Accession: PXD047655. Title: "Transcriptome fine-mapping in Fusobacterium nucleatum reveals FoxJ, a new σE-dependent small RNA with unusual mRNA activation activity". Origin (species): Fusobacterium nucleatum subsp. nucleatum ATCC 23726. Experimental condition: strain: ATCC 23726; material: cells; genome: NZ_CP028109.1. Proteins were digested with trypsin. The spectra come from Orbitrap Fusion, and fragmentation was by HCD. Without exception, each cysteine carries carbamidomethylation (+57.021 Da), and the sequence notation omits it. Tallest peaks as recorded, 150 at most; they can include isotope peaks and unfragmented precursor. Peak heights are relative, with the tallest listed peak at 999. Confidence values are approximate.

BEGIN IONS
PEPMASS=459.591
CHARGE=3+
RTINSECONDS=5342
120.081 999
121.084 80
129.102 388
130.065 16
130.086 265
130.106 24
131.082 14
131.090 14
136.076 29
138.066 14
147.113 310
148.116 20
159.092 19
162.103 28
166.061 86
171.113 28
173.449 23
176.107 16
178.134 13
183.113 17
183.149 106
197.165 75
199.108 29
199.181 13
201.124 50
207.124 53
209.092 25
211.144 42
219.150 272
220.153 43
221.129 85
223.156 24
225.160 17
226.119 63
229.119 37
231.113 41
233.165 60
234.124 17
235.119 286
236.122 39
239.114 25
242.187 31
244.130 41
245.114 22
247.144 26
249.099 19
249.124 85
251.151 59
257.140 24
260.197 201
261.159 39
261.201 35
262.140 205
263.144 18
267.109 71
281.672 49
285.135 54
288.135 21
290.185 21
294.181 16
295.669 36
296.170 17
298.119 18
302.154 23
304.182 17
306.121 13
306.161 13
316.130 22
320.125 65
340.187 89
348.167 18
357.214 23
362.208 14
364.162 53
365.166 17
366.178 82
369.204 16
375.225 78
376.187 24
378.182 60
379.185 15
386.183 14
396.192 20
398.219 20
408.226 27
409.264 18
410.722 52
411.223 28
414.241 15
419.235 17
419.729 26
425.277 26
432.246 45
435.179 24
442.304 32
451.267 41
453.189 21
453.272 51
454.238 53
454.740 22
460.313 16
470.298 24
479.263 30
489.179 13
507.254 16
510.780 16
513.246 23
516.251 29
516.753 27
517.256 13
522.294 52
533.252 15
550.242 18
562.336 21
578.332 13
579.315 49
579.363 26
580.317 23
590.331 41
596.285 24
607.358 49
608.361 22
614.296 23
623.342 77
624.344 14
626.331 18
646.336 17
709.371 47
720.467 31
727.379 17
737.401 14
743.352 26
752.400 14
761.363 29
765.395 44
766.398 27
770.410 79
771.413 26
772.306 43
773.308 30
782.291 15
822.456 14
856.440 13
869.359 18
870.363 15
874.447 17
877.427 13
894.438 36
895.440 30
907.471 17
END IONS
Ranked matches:
1. KIDLHFTFIDK, 99%
Modified residues: none
Molecular formula: C66H101N15O17
Monoisotopic mass: 1375.7500 Da
Share of listed intensity explained: 57%
Cleavages seen: 9 of 10
Organism: Fusobacterium nucleatum
Neutral mass: 1375.751 Da
Order not fixed by the main ion series: K1-I2
Fragment assignments: imm. F at 120.081, imm. F iso1 at 121.084, y1-H2O at 129.102, y1-NH3 at 130.086, y1-H2O iso1 at 130.106, y1-NH3 iso1 at 131.090, y1 at 147.113, y1 iso1 at 148.116, int. ID-CO at 201.124, int. FT-CO at 221.129, int. LH-CO at 223.156, b2-NH3 at 225.160, int. ID at 229.119, int. FT-H2O at 231.113, int. FI-CO at 233.165, b2 at 242.187, y2-H2O at 244.130, y2-NH3 at 245.114, int. FT at 249.124, int. LH at 251.151, int. HF-CO at 257.140, int. FI at 261.159, y2 at 262.140, y2 iso1 at 263.144, int. HF at 285.135, b5-NH3 2+ at 295.669, b5-NH3 2+ iso1 at 296.170, b5 2+ at 304.182, b3-NH3 at 340.187, b3 at 357.214, int. TFI at 362.208, int. DLH at 366.178, b6-NH3 2+ at 369.204, y3 at 375.225, int. FID at 376.187, int. FTF-H2O at 378.182, int. FTF-H2O iso1 at 379.185, int. HFT at 386.183, int. FTF at 396.192, int. LHF at 398.219, b7-H2O 2+ at 419.235, b7-NH3 2+ at 419.729, a4 at 442.304, b4-NH3 at 453.272, y7 2+ at 454.238, y7 2+ iso1 at 454.740, b4 at 470.298, int. IDLH at 479.263, y8 2+ at 510.780, int. DLHF at 513.246, y4 at 522.294, int. HFTF at 533.252, a5 at 579.363, b5-NH3 at 590.331, b5 at 607.358, b5 iso1 at 608.361, y5 at 623.342, y5 iso1 at 624.344, b6-NH3 at 737.401, y6-H2O at 752.400, y6 at 770.410, y6 iso1 at 771.413, y7 at 907.471
Probable second peptide in the scan: FVPHEWFGDLK (3+), giving b2 at 247.144, y2 at 260.197, y4 at 432.246, y5 at 579.315, y6 at 765.395, y7 at 894.438